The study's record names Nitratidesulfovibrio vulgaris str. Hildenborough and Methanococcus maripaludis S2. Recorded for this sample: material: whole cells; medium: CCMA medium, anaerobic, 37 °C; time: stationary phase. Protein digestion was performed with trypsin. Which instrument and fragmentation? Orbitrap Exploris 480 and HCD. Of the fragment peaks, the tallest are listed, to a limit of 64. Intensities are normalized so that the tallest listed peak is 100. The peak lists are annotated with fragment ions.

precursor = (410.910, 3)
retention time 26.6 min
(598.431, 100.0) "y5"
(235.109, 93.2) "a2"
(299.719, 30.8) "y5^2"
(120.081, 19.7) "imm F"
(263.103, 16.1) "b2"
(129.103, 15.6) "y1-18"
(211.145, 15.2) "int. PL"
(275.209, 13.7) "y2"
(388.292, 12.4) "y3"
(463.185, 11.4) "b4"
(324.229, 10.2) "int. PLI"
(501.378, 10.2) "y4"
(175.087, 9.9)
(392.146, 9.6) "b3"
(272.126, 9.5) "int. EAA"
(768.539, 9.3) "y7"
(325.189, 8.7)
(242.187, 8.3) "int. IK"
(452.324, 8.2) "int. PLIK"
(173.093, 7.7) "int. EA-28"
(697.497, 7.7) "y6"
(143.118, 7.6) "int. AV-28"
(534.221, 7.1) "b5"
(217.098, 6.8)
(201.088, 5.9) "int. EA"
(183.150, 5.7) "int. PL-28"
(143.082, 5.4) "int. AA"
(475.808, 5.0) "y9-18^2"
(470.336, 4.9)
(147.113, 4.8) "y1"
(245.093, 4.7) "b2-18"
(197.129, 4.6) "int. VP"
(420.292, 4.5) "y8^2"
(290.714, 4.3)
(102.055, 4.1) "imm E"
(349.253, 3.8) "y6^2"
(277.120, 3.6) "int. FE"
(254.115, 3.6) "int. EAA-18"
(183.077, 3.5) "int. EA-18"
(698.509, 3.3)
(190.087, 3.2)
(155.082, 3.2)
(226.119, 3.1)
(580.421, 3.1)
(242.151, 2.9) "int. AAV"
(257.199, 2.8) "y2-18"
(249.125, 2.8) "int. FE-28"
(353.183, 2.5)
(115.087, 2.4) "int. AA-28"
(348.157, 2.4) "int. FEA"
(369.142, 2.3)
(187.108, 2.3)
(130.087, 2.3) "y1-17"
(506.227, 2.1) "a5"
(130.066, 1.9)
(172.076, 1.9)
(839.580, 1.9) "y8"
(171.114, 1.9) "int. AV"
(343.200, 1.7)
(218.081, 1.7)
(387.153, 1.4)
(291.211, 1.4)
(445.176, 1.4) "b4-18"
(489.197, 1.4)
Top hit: DFEAAVPLIKK
Confidence in the match: 99%
PTMs: none; Chemical formula: C58H95N13O16; Calculated monoisotopic mass: 1229.7020 Da; Matched intensity: 88%; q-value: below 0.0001; Protein: 5,10-methylenetetrahydromethanopterin reductase (mer, Q6M159); Protein positions: 175-185; Taxon: Methanococcus maripaludis; Neutral mass: 1229.708 Da